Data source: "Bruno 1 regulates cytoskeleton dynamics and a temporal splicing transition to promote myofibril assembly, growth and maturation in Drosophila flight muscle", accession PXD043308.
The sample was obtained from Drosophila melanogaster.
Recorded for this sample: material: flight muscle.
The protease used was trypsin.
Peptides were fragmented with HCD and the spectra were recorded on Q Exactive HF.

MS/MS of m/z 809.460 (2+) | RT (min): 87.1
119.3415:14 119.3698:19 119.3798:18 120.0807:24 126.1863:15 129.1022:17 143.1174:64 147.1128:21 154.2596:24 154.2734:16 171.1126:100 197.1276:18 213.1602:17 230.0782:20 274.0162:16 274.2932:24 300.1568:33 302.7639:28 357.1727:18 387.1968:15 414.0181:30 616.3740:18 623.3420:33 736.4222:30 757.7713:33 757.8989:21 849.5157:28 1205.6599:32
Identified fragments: 147.11 = y1 +K, 623.34 = y5, 736.42 = y6 +I, 849.52 = y7 +I, 1205.66 = y10 +NEL, 171.11 = b2 +VA, 300.16 = b3 +E, 129.10 = y1-H2O, 143.12 = a2, 120.08 = immonium F
Putative peptide: VAELNELIITFLDK, firm, 99%
Modified residues: none
Formula: C75H124N16O23
Matched intensity: 51%
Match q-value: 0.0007
Protein: Tubulin-specific chaperone D (Tbcd, Q9VQ78)
Position in protein: 645-658
Species: Drosophila melanogaster
Observed mass: 1616.905 Da
Order taken from the database: V1-A2, N5-L7, T10-D13